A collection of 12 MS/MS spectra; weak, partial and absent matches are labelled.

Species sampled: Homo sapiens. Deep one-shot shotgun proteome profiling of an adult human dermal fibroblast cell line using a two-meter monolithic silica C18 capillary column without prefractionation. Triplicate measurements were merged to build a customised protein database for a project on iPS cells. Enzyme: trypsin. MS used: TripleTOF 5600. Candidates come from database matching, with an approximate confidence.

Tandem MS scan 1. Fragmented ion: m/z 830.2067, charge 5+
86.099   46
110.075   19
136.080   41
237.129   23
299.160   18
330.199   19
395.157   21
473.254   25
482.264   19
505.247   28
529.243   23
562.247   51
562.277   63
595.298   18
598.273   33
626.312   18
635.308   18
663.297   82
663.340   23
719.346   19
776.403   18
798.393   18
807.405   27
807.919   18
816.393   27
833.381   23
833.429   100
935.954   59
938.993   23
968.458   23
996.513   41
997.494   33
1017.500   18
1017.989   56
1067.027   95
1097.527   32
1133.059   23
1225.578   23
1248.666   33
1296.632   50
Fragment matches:
505.25 y4
562.25 y5
663.30 y6
776.40 y7
833.43 y8
996.51 y9
1097.53 y10
1225.58 y11
1296.63 y12
395.16 b3
968.46 b8
935.95 b16++
1017.50 b17++
1067.03 b18++
816.39 y8-NH3
529.24 int. HLDY
86.10 imm L/I
110.08 imm H
136.08 imm Y
Putative peptide: C[Carbamidomethyl]PHPLTFDVNNPLHLDYVMAAANLFAQTYGLTGSQDR
Probability: 90%
Molecular formula: C184H276N50O56S2

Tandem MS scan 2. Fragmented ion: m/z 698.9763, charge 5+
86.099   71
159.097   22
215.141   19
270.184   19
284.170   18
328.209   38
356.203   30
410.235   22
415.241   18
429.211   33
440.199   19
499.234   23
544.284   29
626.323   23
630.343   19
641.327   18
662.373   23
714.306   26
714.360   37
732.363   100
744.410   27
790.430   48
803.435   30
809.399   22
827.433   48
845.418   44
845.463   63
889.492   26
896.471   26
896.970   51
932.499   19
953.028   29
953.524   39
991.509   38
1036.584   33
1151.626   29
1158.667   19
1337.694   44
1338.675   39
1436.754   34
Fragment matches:
662.37 y5
790.43 y6
889.49 y7
1036.58 y8
1151.63 y9
1337.69 y10
1436.75 y11
896.47 y15++
953.03 y16++
544.28 b5
732.36 b7
845.42 b8
1158.67 b11
630.34 b12++
744.41 b14++
714.36 b7-H2O
827.43 b8-H2O
215.14 int. TI
270.18 int. VIG
356.20 int. IGQG
429.21 int. TNNV
86.10 imm L/I
159.10 imm W
896.97 y15++ isotope
953.52 y16++ isotope
1338.68 y10 isotope
Putative peptide: KQDATSTIISITNNVIGQGLVWDFVQSNWKK
Probability: 99%
Molecular formula: C157H248N42O48

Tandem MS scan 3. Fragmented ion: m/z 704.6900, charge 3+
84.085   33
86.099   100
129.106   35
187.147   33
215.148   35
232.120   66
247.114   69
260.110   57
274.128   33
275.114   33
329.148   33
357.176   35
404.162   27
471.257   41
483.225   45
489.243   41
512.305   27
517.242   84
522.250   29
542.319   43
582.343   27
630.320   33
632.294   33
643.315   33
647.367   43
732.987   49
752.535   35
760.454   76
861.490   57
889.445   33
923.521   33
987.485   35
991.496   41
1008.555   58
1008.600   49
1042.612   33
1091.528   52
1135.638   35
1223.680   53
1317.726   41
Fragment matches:
647.37 y5
760.45 y6
861.49 y7
1008.56 y8
1223.68 y10
275.11 b2
404.16 b3
517.24 b4
630.32 b5
889.45 b7
129.11 y1-H2O
991.50 y8-NH3
247.11 a2
489.24 a4
84.09 imm K-NH3
86.10 imm L/I
Putative peptide: [Gln->pyro-Glu]-QYEILC[Carbamidomethyl]VSQFTLQC[Carbamidomethyl]VLK
Probability: 90%
Molecular formula: C95H150N22O28S2

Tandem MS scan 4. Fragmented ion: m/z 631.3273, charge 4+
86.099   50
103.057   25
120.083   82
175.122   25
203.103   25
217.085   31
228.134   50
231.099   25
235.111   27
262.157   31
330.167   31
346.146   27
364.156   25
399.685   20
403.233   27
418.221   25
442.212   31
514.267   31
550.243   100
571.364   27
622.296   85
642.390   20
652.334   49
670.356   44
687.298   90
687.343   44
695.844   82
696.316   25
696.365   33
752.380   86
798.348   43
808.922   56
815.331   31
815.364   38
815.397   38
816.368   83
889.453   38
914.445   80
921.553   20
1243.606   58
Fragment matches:
175.12 y1
262.16 y2
550.24 y4
687.30 y5
815.36 y6
914.45 y7
514.27 y8++
1243.61 y10
622.30 y10++
695.84 y11++
752.38 y12++
808.92 y13++
231.10 b2
330.17 b3
798.35 y6-NH3
399.69 y6-NH3++
687.34 y11-NH3++
670.36 b7-H2O
203.10 a2
217.09 int. SE
228.13 int. VQ
235.11 int. FS
346.15 int. FSE-H2O
364.16 int. FSE
403.23 int. AFAL
86.10 imm L/I
120.08 imm F
Putative peptide: TEVSLSAFALLFSELVQHC[Carbamidomethyl]QSR
Probability: 99%
Molecular formula: C111H176N30O35S

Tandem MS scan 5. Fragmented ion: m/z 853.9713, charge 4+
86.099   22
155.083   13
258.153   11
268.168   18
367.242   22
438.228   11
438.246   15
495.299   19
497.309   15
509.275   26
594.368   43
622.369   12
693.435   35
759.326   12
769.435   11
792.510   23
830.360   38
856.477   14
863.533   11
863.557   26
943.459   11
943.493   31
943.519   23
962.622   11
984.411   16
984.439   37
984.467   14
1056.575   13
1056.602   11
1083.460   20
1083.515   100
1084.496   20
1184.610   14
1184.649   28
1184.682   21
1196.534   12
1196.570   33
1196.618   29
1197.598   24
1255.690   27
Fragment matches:
438.23 y3
509.28 y4
622.37 y5
769.44 y6
856.48 y7
943.49 y8
1056.58 y9
1184.65 y11
1255.69 y12
258.15 b2
759.33 b7
830.36 b8
984.44 b10
1083.52 b11
1196.57 b12
155.08 int. PG
268.17 int. IPG
367.24 int. PGVI
495.30 int. PGIVGA
86.10 imm L/I
Putative peptide: KEGEEADAPGVIPGIVGAVVVAVAGAISSFIAYQK
Probability: 90%
Molecular formula: C155H250N38O48

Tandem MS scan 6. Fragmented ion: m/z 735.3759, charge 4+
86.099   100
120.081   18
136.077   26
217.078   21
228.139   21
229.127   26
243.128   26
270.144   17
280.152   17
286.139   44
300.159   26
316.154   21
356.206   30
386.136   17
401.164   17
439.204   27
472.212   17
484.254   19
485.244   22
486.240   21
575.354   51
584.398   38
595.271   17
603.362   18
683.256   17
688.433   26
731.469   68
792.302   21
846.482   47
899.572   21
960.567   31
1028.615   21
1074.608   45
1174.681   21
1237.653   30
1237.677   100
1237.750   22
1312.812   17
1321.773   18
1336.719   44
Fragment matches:
584.40 y5
731.47 y6
846.48 y7
1074.61 y9
1237.65 y10
1336.72 y11
217.08 b2
316.15 b3
792.30 b7
286.14 int. LDG
300.16 int. LDA
86.10 imm L/I
120.08 imm F
136.08 imm Y
Putative peptide: SEVNSDC[Carbamidomethyl]LLDGLDALVYDLDFPALRK
Probability: 90%
Molecular formula: C129H204N32O44S

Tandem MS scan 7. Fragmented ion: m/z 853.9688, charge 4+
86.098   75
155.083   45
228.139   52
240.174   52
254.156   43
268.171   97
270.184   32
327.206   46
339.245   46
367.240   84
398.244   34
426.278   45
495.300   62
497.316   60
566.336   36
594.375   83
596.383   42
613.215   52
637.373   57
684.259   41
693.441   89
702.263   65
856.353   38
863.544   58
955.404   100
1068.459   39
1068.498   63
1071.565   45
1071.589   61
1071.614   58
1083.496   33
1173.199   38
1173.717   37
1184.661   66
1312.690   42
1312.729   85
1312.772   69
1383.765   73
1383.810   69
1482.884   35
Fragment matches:
566.34 y4
637.37 y5
1071.59 y9
1184.66 y10
1312.73 y12
1383.77 y13
1482.88 y14
1173.20 y24++
702.26 b7
856.35 b9
955.40 b10
1068.50 b11
613.22 b6-H2O
684.26 b7-H2O
228.14 int. VGA
254.16 int. PGV
268.17 int. IPG
270.18 int. GVI
327.21 int. GIVG
367.24 int. PGVI
495.30 int. PGIVGA
86.10 imm L/I
1173.72 y24++ isotope
Putative peptide: EGEEADAPGVIPGIVGAVVVAVAGAISSFIAYQKK
Probability: 90%
Molecular formula: C155H250N38O48

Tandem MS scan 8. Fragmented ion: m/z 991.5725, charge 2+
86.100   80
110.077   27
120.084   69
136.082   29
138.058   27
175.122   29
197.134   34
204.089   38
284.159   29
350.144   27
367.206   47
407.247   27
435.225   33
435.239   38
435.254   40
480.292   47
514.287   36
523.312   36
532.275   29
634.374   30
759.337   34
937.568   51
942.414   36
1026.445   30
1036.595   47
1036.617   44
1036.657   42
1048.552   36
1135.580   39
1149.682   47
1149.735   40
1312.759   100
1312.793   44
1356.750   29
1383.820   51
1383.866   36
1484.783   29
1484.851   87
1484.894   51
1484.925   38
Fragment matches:
523.31 y4
937.57 y8
1036.62 y9
1149.68 y10
1312.76 y11
1383.82 y12
1484.85 y13
284.16 b3
367.21 b4-H2O
480.29 b5-H2O
Putative peptide: SPVTLTAYIVTSLLGYRK
Probability: 90%
Molecular formula: C92H152N22O26

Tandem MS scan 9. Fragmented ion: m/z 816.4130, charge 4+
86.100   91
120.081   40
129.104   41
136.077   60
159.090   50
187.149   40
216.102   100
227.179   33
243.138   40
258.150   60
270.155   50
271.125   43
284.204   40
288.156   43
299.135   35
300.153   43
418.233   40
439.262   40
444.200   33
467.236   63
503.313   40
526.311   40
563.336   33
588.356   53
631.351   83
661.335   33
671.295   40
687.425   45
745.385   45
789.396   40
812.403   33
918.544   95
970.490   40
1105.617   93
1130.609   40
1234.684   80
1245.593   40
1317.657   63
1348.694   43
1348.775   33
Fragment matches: no assignments
Putative peptide: unidentified

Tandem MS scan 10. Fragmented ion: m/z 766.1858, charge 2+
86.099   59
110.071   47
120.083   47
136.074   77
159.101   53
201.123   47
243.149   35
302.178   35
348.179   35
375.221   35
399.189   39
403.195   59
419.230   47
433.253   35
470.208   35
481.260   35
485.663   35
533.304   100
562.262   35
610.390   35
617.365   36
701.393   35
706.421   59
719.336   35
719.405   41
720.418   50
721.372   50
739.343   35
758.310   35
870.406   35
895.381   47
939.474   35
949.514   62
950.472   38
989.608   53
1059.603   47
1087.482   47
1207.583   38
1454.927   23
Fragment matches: no assignments
Putative peptide: no reliable match

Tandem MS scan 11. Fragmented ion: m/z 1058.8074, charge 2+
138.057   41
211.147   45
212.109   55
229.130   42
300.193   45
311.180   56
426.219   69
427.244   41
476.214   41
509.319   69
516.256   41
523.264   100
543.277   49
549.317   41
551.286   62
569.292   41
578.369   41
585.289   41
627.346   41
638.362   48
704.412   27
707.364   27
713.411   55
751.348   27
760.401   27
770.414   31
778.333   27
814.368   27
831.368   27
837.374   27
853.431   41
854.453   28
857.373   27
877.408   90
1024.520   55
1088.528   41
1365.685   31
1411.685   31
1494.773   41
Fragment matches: no assignments
Putative peptide: none found

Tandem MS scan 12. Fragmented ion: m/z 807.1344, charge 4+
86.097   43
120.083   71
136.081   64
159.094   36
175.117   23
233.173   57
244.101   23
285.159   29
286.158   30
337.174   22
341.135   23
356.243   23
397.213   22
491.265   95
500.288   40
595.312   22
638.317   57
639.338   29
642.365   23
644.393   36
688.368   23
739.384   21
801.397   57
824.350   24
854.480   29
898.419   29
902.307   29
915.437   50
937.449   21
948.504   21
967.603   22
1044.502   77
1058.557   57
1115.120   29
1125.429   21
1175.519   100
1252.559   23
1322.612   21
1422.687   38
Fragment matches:
175.12 y1
491.27 y4
638.32 y5
801.40 y6
915.44 y7
1044.50 y8
1175.52 y9
1322.61 y10
644.39 b6
286.16 y2-NH3
898.42 y7-NH3
854.48 b8-NH3
967.60 b9-NH3
233.17 a2
285.16 int. LGN
86.10 imm L/I
120.08 imm F
159.09 imm W
Putative peptide: FLGNLVLNLWDC[Carbamidomethyl]GGQDTFMENYFTSQR
Probability: 90%
Molecular formula: C144H209N37O44S2